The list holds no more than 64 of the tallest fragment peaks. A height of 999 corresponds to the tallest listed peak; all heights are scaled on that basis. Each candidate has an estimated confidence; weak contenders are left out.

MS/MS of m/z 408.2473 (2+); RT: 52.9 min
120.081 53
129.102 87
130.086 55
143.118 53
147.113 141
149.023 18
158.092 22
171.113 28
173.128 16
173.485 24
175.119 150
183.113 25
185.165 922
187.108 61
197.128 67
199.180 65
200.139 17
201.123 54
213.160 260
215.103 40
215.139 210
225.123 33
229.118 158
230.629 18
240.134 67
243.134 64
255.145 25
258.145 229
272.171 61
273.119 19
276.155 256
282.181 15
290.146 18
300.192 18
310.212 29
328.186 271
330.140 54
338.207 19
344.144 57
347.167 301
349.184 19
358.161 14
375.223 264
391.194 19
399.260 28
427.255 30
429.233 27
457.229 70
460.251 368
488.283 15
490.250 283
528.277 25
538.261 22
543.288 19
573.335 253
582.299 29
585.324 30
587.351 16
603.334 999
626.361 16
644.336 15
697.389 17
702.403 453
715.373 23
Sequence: IVIDVEK
Chance of being right: 99%
Modifications: none
Bonds covered: 6 of 6
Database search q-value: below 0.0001
Protein match: dihydroxy-acid dehydratase (CHLRE_03g206600v5, A8IX80)
Protein positions: 549-555
Taxon: Chlamydomonas reinhardtii
Residues the ladder does not order: none
Ions assigned: y1-H2O 129.102, y1-NH3 130.086, y1 147.113, a2 185.165, internal-DV-CO 187.108, internal-ID-CO 201.123, b2 213.160, internal-DV 215.103, internal-ID 229.118, y2-H2O 258.145, y2 276.155, internal-VID 328.186, internal-DVE 344.144, y3 375.223, internal-VIDV 427.255, internal-IDVE 457.229, y4 490.250, y5-H2O 585.324, y5 603.334, y6 702.403

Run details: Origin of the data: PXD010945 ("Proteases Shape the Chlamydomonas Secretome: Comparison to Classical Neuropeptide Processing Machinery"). Species of origin: Chlamydomonas reinhardtii. The digesting enzyme was trypsin. The instrument used was Orbitrap Fusion.